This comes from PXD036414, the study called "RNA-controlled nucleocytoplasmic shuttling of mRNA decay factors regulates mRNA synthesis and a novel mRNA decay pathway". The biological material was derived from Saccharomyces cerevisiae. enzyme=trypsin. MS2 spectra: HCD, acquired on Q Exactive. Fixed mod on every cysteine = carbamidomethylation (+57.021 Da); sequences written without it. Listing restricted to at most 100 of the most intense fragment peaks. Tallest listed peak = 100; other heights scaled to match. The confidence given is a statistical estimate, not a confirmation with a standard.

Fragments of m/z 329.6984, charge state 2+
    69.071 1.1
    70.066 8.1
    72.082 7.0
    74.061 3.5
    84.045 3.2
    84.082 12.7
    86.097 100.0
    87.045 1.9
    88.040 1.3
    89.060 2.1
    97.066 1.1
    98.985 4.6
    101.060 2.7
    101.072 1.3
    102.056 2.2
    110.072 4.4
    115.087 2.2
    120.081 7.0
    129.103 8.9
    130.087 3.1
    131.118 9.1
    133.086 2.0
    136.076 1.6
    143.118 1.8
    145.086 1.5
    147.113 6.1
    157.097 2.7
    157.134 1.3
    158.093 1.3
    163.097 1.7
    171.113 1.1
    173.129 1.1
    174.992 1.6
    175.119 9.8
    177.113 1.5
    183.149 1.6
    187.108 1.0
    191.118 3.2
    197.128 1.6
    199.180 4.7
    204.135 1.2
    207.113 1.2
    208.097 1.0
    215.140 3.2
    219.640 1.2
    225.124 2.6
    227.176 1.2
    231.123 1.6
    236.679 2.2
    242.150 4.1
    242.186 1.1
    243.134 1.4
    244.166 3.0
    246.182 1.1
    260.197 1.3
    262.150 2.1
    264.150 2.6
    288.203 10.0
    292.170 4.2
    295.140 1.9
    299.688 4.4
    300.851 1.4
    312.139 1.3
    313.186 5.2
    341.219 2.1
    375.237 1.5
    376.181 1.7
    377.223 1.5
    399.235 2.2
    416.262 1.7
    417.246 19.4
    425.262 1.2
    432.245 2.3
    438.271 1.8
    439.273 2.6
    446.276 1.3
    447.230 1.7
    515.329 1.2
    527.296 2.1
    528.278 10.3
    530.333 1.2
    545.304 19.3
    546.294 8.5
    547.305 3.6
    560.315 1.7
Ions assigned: y(1)+ at 147.113, y(2)+ at 246.182, y(4)+ at 417.246, y(6)+ at 545.304, b(3)+ at 242.150, y(1)-H2O+ at 129.103, y(1)-NH3+ at 130.087, y(4)-H2O+ at 399.235, y(6)-NH3+ at 528.278, a(2)+ at 157.134, imm(V) at 72.082, imm(K-NH3) at 84.082, imm(L/I) at 86.097
Proposed peptide: IAGGNVK (0.80); or something else (0.20)
Neutral mass: 657.382 Da